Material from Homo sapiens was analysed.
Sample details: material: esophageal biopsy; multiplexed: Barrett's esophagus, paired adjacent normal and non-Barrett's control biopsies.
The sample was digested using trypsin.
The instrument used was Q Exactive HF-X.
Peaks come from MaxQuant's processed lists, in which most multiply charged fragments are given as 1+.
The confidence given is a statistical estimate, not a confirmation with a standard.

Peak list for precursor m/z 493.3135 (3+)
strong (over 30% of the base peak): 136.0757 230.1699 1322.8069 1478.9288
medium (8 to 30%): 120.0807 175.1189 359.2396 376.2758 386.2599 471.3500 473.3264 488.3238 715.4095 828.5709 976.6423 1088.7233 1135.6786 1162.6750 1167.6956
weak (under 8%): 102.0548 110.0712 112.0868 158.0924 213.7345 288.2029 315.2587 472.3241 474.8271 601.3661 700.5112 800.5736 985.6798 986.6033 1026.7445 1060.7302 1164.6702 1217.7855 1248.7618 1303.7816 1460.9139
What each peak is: 175.12 = y1 +R, 1135.68 = y7, 700.51 = b2 +[TMT6plex]-IK[TMT6plex], 828.57 = b3 +Q, 488.32 = b4²⁺ +F, 1088.72 = b5 +L, 158.09 = y1-NH3, 315.26 = a1, 800.57 = a3, 1060.73 = a5, 112.09 = immonium R-NH3, 120.08 = immonium F, 230.17 = whole tag
Putative peptide: [TMT6plex]-IK[TMT6plex]QFLQSR - firm
Calculated mass: 1476.9182 Da; Bond coverage: 6 of 7; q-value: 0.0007; Taxon: Homo sapiens